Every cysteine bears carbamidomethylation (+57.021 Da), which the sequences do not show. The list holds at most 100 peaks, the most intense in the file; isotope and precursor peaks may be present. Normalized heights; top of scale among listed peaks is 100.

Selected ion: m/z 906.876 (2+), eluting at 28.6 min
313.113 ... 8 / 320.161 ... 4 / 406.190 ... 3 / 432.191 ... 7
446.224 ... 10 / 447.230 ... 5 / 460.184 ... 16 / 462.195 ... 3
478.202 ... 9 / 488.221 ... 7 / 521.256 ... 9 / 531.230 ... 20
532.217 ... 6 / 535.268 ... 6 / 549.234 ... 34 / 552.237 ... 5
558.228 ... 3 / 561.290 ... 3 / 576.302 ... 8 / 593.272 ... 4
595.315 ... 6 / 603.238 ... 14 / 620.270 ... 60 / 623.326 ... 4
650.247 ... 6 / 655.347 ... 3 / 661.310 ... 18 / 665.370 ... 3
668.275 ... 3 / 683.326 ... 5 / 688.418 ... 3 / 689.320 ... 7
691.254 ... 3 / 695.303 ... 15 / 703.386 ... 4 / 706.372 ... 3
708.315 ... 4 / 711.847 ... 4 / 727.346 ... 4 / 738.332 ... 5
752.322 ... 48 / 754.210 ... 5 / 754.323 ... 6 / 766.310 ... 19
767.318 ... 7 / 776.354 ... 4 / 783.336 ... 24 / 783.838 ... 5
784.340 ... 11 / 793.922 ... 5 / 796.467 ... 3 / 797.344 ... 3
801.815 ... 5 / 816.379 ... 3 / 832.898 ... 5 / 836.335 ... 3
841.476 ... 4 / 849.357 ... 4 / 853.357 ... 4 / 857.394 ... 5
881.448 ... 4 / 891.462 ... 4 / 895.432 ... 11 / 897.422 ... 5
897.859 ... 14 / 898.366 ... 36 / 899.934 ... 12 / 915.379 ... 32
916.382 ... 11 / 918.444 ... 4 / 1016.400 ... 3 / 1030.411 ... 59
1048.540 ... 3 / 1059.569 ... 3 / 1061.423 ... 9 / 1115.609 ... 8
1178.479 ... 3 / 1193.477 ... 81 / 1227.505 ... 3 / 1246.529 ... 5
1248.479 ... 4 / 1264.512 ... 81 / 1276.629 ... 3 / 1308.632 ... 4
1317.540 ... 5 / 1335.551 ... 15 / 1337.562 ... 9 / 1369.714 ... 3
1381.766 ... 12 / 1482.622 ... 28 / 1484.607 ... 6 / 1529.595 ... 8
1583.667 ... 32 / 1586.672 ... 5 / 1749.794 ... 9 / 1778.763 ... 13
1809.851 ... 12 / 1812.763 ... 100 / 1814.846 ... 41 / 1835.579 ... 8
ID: DNTFAAYDYGCSCLR
Posterior probability: 0.99
Alternatives: none
Modifications: only the fixed ones | Theoretical neutral mass: 1811.7243 Da | Matched intensity: 56% | Observed mass: 1811.737 Da | Stretches of unproven order: S12-R15
Interpreted peaks:
313.113  b(3)-18
320.161  internal-TFA
460.184  b(4)-18
478.202  b(4)
535.268  y(4)
549.234  b(5)
603.238  b(6)-17
620.270  b(6)
668.275  y(11)^2
695.303  y(5)
752.322  y(6)
766.310  b(7)-17
767.318  b(7)-17 M+1
783.336  b(7)
784.340  b(7) M+1
849.357  y(14)^2
897.859  precursor-18^2
898.366  b(8)
915.379  y(7)
916.382  y(7) M+1
1030.411  y(8)
1061.423  b(9)
1193.477  y(9)
1264.512  y(10)
1317.540  y(11)-18
1335.551  y(11)
1482.622  y(12)
1583.667  y(13)

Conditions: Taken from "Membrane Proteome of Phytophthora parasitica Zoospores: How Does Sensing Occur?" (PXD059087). Material from Phytophthora nicotianae was analysed. The sample: material: zoospore flagella membrane fraction; time: zoospore stage; medium: V8 liquid medium, then 2% water agar for 7 days, zoospores released in water; extract: membrane-enriched (Mem-PER), SDS-PAGE gel band in-gel tryptic digest. The peptides come from proteins digested with trypsin. Data were collected on timsTOF Pro.